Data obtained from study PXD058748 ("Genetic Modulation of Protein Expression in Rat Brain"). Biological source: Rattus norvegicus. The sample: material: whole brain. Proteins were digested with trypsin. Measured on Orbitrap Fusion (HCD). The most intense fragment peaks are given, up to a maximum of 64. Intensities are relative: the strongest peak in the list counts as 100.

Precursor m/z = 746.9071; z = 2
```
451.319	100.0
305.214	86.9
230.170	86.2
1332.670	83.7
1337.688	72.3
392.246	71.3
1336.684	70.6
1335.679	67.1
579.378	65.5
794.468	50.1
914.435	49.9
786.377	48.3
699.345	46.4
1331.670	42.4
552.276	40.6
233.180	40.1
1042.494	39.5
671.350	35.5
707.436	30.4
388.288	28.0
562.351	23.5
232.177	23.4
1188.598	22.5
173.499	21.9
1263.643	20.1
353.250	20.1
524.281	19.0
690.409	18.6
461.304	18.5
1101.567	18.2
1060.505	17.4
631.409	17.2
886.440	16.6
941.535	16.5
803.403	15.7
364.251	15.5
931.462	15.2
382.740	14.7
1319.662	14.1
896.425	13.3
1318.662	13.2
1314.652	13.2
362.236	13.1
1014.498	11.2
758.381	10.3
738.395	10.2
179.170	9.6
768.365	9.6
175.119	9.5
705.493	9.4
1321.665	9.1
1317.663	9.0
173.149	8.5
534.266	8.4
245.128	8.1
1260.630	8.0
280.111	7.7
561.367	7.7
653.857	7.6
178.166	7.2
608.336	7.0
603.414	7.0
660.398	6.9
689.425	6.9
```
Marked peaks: intact tag at 305.21, a1+ at 364.25, b1+ at 392.25, y1+ at 451.32, a2+ at 524.28, b2-H2O+ at 534.27, b2+ at 552.28, y2-H2O+ at 561.37, y2-NH3+ at 562.35, y2+ at 579.38, a3+ at 671.35, y3-H2O+ at 689.43, y3-NH3+ at 690.41, b3+ at 699.35, y3+ at 707.44, precursor-NH3++ at 738.40, a4+ at 758.38, b4-H2O+ at 768.37, b4+ at 786.38, y4+ at 794.47, a5+ at 886.44, b5-H2O+ at 896.43, b5+ at 914.44, y5+ at 941.54, a6+ at 1014.50, b6+ at 1042.49, y6+ at 1101.57
Possible identities:
#1 [+304.2071]-SC[+57.0215]FSQQK[+304.2071] 99%
Modifications: a TMTpro tag on the N-terminus, carbamidomethylation on C2 and a TMTpro tag on K7; Formula: C52[13C]14H107N13[15N]4O19S; Matched intensity: 50%; Observed mass: 1491.800 Da; Order taken from the database: none